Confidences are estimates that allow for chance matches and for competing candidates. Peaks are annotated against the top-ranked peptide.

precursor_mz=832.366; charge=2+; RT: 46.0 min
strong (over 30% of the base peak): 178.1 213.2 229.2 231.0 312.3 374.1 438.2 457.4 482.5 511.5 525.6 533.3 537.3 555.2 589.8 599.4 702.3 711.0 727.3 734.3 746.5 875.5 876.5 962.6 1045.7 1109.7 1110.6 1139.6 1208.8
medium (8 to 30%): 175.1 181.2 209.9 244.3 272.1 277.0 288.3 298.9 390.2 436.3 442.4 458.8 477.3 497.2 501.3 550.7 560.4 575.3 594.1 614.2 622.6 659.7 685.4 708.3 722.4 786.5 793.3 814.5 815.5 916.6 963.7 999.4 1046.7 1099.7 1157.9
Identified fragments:
- 175.1: y1 +R
- 560.4: y6
- 659.7: y7 +V
- 746.5: y8 +S
- 875.5: y9 +E
- 962.6: y10 +S
- 1109.7: y11 +M[Oxidation]
- 1208.8: y12 +V
- 711.0: y14++ +PD
- 244.3: b2 +EN
- 555.2: b5 +PDV
- 702.3: b6 +M[Oxidation]
- 537.3: b5-H2O
- 685.4: b6-NH3
- 374.1: y4 or y8++
- 438.2: b4-H2O or y9++
- 963.7: y10 iso1
Peptide call: ENPDVM[Oxidation]SESVGEGAAR, 99%
Mods: oxidation on M6 | Calculated monoisotopic mass: 1662.7155 Da | Bonds covered: 9 of 15 | Protein's organism: Deinococcus radiodurans | Order not fixed by the main ion series: E1-N2, P3-D4, G11-A15

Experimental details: Digestion protease: trypsin. Precursor fragmentation: HCD. The fragment scans are low resolution (about ±0.5 m/z).